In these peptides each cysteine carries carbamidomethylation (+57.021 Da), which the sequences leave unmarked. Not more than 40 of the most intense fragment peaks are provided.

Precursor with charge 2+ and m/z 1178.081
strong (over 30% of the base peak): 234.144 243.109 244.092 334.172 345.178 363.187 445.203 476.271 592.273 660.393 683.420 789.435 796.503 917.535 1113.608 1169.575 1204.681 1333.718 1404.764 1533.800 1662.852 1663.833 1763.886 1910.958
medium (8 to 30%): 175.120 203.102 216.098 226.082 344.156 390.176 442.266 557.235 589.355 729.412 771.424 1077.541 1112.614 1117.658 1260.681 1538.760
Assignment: TTNQFTEEAESSLKEAILESK (prob. 0.99)
Modifications: none; Elemental formula: C100H163N25O40; Bond coverage: 16 of 20; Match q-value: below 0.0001; Protein's organism: Phaeodactylum tricornutum; Measured neutral mass: 2354.147 Da; Order not fixed by the main ion series: N3-Q4, S12-L13, S20-K21
Fragment matches:
| m/z | ion |
|---|---|
| 234.144 | y2 |
| 476.271 | y4 |
| 243.109 | internal NQ |
| 445.203 | b4 |
| 1763.886 | y16 |
| 1404.764 | y13 |
| 363.187 | y3 |
| 1662.852 | y15 |
| 1533.800 | y14 |
| 789.435 | y7 |
| 1333.718 | y12 |
| 1204.681 | y11 |
| 345.178 | y3-H2O |
| 917.535 | y8 |
| 592.273 | b5 |
| 1169.575 | parent-NH3 2+ |
| 660.393 | y6 |
| 1910.958 | y17 |
| 1117.658 | y10 |
| 589.355 | y5 |
| 203.102 | b2 |
| 390.176 | internal NQF |
| 216.098 | internal TN |
| 442.266 | internal LKEA |
| 771.424 | y7-H2O |
| 344.156 | internal TNQ |

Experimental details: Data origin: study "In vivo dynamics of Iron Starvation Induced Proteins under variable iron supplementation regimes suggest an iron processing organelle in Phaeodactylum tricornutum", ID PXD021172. The material is from Phaeodactylum tricornutum. Experimental condition: material: cells. The sample was digested using trypsin. MS/MS acquired on Q Exactive Plus.